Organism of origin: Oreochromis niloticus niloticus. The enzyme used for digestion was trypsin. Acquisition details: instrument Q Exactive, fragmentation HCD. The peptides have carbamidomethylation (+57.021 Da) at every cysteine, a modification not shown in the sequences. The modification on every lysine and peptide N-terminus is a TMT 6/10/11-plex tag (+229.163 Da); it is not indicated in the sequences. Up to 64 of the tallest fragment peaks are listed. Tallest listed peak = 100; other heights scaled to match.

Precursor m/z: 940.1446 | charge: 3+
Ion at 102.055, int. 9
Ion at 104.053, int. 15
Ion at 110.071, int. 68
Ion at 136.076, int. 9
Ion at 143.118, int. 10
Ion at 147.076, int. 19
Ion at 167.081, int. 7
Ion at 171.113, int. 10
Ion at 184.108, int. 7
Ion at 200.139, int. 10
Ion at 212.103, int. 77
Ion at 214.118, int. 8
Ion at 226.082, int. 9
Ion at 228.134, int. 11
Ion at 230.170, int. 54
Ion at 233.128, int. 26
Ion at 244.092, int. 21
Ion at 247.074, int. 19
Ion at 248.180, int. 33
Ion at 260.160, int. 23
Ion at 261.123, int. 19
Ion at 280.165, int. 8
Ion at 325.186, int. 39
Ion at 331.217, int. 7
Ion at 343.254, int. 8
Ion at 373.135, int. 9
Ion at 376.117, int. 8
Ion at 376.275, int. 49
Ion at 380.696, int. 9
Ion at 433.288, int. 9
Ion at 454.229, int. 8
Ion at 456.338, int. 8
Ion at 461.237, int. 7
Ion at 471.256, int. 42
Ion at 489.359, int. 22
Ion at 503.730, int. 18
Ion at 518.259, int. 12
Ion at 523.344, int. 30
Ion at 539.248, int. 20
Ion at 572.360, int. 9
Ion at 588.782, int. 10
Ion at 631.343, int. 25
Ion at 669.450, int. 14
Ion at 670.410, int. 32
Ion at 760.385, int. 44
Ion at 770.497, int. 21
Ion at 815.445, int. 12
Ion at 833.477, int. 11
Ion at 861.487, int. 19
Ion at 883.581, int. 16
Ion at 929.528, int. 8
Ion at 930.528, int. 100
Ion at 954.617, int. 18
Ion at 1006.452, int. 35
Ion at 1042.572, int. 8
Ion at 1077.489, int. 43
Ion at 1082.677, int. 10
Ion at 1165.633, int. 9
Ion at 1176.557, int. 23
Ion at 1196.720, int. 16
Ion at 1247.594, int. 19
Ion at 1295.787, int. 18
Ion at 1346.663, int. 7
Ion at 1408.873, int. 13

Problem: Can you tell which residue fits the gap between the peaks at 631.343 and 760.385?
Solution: Observed 129.042, residue mass 129.043, matched to glutamate (E).

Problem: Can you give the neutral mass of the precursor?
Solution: 2817.412 Da; that is (m/z − 1.00728) times 3.

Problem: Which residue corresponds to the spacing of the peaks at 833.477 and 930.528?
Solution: It works out to 97.051, which fits proline (P) (residue mass 97.053).

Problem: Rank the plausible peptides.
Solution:
1. CAGLEMDAVAVNEEGIPYFFK (confidence 0.99)

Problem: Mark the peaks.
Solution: y5 at 930.53, whole tag at 230.17, y1 at 376.28, b5 at 760.39, b8 at 1077.49, b7 at 1006.45, y3 at 670.41, y2 at 523.34, b4 at 631.34, b9 at 1176.56, b10 at 1247.59, M immonium at 104.05, b3 at 518.26, y4 at 833.48, E immonium at 102.06, int NEE at 373.14, Y immonium at 136.08, int EMD at 376.12, b11 at 1346.66, b2 at 461.24

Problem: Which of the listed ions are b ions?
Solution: b2, b3, b4, b5, b7, b8, b9, b10 and b11.